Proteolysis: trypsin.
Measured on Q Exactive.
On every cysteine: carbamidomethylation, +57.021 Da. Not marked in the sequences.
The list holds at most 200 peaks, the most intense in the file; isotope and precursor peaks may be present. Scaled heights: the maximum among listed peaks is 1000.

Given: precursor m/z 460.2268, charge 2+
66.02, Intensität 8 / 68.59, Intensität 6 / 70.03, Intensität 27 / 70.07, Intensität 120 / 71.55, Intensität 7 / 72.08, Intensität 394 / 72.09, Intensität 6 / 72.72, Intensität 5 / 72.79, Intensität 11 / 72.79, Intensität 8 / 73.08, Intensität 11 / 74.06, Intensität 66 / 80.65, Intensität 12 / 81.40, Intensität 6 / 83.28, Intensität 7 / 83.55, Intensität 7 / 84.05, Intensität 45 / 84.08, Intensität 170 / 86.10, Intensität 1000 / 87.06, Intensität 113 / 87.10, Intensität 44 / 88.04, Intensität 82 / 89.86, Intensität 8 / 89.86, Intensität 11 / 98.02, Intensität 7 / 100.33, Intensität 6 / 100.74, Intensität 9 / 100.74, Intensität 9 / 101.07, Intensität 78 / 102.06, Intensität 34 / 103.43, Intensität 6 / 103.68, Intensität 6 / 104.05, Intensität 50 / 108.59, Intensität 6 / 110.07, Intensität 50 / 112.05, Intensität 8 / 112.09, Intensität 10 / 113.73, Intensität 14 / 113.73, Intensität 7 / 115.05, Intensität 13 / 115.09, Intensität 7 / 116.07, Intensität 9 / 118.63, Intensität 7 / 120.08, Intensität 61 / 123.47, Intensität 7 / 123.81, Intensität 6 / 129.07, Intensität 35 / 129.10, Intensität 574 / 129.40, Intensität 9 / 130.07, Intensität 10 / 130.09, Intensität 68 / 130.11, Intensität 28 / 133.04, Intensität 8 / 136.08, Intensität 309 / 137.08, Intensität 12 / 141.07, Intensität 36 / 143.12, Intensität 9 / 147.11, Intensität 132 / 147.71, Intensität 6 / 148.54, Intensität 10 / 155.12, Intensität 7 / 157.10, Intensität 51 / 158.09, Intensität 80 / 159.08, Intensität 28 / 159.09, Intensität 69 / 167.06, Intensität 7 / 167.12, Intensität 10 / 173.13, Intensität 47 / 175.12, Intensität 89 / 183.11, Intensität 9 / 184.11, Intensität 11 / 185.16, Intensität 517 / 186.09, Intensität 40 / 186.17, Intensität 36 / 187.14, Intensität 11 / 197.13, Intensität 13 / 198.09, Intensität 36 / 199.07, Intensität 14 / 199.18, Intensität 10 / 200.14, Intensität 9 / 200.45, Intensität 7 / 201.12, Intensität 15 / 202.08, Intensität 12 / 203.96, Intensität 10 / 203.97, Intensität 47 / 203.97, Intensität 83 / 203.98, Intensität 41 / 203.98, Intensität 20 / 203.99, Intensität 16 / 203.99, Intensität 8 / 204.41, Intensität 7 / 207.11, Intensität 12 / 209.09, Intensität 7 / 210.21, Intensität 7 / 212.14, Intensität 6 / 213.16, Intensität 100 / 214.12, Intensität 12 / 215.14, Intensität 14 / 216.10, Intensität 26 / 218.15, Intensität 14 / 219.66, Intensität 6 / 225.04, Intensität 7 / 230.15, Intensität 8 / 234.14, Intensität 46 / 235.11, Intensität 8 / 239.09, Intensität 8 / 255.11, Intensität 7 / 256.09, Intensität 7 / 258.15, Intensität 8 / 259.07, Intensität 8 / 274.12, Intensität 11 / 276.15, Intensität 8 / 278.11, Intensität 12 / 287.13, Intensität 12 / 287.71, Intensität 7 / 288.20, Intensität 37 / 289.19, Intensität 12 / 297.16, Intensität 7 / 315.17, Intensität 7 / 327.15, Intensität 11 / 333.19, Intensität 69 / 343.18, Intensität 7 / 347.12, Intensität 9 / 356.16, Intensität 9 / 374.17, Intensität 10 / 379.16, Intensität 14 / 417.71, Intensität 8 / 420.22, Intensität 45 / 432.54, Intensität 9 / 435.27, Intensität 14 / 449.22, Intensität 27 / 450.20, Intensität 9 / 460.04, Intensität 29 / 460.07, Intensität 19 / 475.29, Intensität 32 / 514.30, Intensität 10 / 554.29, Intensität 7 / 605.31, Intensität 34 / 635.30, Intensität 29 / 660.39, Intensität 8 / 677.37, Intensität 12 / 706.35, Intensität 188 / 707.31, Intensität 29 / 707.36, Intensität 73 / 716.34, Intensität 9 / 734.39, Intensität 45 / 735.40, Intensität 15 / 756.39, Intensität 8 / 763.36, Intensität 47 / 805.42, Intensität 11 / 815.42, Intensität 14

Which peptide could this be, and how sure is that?
GVGAWCAAK
Confidence: confident, 99%

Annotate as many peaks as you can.
72.08 imm(V)
84.08 imm(K-NH3)
129.10 a2+
130.09 y1-NH3+
133.04 imm(C(cam))
147.11 y1+
157.10 b2+
159.09 imm(W)
200.14 y2-H2O+
201.12 y2-NH3+
214.12 b3+
218.15 y2+
289.19 y3+
449.22 y4+
635.30 y5+
763.36 y7+